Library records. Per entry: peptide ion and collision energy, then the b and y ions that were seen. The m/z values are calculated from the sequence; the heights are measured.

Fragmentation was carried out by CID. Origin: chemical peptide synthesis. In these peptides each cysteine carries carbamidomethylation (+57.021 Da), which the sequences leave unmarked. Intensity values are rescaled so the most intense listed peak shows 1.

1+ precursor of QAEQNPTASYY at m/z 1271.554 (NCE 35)
```text
> 432.177 [0.03] <y(3)>
> 457.204 [0.03] <b(4)>
> 503.214 [0.02] <y(4)>
> 571.247 [0.13] <b(5)>
> 604.261 [0.02] <y(5)>
> 668.300 [0.03] <b(6)>
> 701.314 [1.00] <y(6)>
> 769.348 [0.09] <b(7)>
> 815.357 [0.27] <y(7)>
> 840.385 [0.63] <b(8)>
> 927.417 [0.48] <b(9)>
> 943.416 [0.11] <y(8)>
> 1072.458 [0.62] <y(9)>
> 1090.480 [0.84] <b(10)>
> 1143.495 [0.02] <y(10)>
```

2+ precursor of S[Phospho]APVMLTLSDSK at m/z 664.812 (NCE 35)
```text
> 234.145 [0.04] <y(2)>
> 239.043 [0.02] <b(2)>
> 336.096 [0.02] <b(3)>
> 349.172 [0.11] <y(3)>
> 435.164 [0.06] <b(4)>
> 436.204 [0.15] <y(4)>
> 497.268 [0.02] <y(9)++>
> 545.794 [1.00] <y(10)++>
> 549.288 [0.12] <y(5)>
> 566.204 [0.11] <b(5)>
> 581.313 [0.15] <y(11)++>
> 650.336 [0.36] <y(6)>
> 679.288 [0.02] <b(6)>
> 763.420 [0.20] <y(7)>
> 780.336 [0.02] <b(7)>
> 894.460 [0.20] <y(8)>
> 980.452 [0.02] <b(9)>
> 993.529 [0.11] <y(9)>
> 1090.581 [0.12] <y(10)>
> 1095.479 [0.02] <b(10)>
> 1182.511 [0.03] <b(11)>
```

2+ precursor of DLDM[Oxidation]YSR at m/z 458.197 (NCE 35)
```text
> 175.119 [0.03] <y(1)>
> 229.118 [0.22] <b(2)>
> 262.151 [0.09] <y(2)>
> 344.145 [0.19] <b(3)>
> 400.684 [0.08] <y(6)++>
> 425.214 [0.15] <y(3)>
> 491.181 [0.06] <b(4)>
> 572.250 [0.14] <y(4)>
> 654.244 [0.05] <b(5)>
> 687.277 [1.00] <y(5)>
> 741.276 [0.04] <b(6)>
```

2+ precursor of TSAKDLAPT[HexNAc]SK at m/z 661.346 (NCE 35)
```text
> 189.087 [0.01] <b(2)>
> 234.145 [0.10] <y(2)>
> 260.124 [0.06] <b(3)>
> 388.219 [0.23] <b(4)>
> 392.714 [0.06] <b(8)++>
> 467.740 [0.01] <y(7)++>
> 503.246 [0.78] <b(5)>
> 531.787 [0.01] <y(8)++>
> 538.272 [0.36] <y(3)>
> 544.777 [0.01] <b(9)++>
> 610.822 [0.06] <y(10)++>
> 616.330 [1.00] <b(6)>
> 635.325 [0.02] <y(4)>
> 687.367 [1.00] <b(7)>
> 706.362 [0.25] <y(5)>
> 784.420 [0.03] <b(8)>
> 819.446 [0.07] <y(6)>
> 1062.568 [0.06] <y(8)>
> 1088.547 [0.05] <b(9)>
> 1175.579 [0.03] <b(10)>
```

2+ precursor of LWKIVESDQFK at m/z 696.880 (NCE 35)
```text
> 294.181 [0.02] <y(2)>
> 300.171 [0.19] <b(2)>
> 422.240 [0.08] <y(3)>
> 428.266 [0.10] <b(3)>
> 537.267 [0.06] <y(4)>
> 541.350 [0.47] <b(4)>
> 547.298 [0.82] <y(9)++>
> 623.827 [0.02] <b(10)++>
> 624.299 [0.26] <y(5)>
> 640.418 [0.35] <b(5)>
> 753.341 [0.38] <y(6)>
> 769.461 [0.14] <b(6)>
> 852.410 [1.00] <y(7)>
> 856.493 [0.03] <b(7)>
> 965.494 [0.89] <y(8)>
> 971.520 [0.13] <b(8)>
> 1093.589 [0.30] <y(9)>
> 1099.578 [0.03] <b(9)>
> 1246.647 [0.05] <b(10)>
```

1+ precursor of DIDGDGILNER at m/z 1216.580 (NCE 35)
```text
> 401.167 [0.01] <b(4)>
> 686.299 [0.01] <b(7)>
> 701.394 [1.00] <y(6)>
> 799.383 [0.01] <b(8)>
> 816.421 [0.01] <y(7)>
> 873.442 [1.00] <y(8)>
> 988.469 [0.04] <y(9)>
> 1101.553 [0.45] <y(10)>
```

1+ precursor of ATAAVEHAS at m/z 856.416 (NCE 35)
```text
> 314.146 [0.09] <y(3)>
> 414.235 [0.02] <b(5)>
> 443.188 [0.06] <y(4)>
> 542.257 [0.04] <y(5)>
> 543.277 [0.03] <b(6)>
> 613.294 [0.03] <y(6)>
> 680.336 [0.43] <b(7)>
> 684.331 [0.04] <y(7)>
> 751.373 [1.00] <b(8)>
```

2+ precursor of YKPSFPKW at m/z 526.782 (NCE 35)
```text
> 205.097 [0.05] <y(1)>
> 292.166 [0.31] <b(2)>
> 381.203 [0.04] <y(6)++>
> 424.737 [0.02] <b(7)++>
> 430.245 [0.06] <y(3)>
> 445.250 [0.02] <y(7)++>
> 476.250 [0.01] <b(4)>
> 577.313 [0.02] <y(4)>
> 623.319 [0.03] <b(5)>
> 664.345 [0.01] <y(5)>
> 720.372 [0.01] <b(6)>
> 761.398 [1.00] <y(6)>
> 848.466 [0.09] <b(7)>
```